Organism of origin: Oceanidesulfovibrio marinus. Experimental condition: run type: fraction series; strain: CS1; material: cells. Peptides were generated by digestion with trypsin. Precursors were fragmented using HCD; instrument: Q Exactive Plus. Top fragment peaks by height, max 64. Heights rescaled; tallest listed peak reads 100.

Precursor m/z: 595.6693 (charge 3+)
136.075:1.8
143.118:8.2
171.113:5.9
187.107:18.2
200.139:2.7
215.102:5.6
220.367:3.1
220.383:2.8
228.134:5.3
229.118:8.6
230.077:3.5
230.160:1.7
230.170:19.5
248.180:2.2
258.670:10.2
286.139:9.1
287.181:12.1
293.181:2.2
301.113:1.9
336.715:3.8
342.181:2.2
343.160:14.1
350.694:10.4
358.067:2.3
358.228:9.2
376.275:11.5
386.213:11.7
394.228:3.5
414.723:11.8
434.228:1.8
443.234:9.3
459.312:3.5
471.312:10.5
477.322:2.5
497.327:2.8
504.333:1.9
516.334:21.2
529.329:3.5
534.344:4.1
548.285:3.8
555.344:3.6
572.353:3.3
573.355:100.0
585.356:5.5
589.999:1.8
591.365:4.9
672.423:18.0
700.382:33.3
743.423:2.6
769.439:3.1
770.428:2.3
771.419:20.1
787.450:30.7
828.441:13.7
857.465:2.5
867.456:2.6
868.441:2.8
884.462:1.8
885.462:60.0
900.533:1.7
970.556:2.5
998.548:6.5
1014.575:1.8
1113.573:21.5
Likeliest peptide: no reliable match
Measured neutral mass: 1783.986 Da